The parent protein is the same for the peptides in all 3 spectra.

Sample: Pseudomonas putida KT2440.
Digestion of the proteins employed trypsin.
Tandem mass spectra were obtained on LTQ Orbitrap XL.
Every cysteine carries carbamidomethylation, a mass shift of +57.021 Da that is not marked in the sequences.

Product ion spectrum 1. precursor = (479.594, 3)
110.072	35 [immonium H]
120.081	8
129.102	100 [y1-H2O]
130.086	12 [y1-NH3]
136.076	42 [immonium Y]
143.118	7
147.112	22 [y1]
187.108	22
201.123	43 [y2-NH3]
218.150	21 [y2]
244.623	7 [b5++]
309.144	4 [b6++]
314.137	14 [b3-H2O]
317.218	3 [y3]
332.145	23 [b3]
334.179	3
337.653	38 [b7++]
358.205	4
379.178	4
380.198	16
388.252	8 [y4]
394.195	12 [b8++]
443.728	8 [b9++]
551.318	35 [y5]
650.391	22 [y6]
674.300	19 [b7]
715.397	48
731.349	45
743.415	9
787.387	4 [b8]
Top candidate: HGHVGEGLVYAVAK [almost certain, 99%]

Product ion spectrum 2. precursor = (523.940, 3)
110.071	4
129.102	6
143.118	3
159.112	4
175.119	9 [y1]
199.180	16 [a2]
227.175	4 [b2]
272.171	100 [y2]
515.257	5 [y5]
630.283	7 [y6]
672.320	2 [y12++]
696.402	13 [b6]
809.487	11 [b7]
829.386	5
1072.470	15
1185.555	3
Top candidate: LLTRPDLMDGADPR [almost certain, 99%]

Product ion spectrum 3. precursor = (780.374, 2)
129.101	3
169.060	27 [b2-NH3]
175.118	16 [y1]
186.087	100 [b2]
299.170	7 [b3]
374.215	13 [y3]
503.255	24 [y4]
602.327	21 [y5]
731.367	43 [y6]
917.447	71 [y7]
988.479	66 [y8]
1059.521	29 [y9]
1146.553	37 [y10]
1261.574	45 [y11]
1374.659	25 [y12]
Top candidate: GQLDSAAWEVEAQR [almost certain, 99%]

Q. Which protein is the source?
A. DNA helicase-related protein (PP_3691, Q88GN0).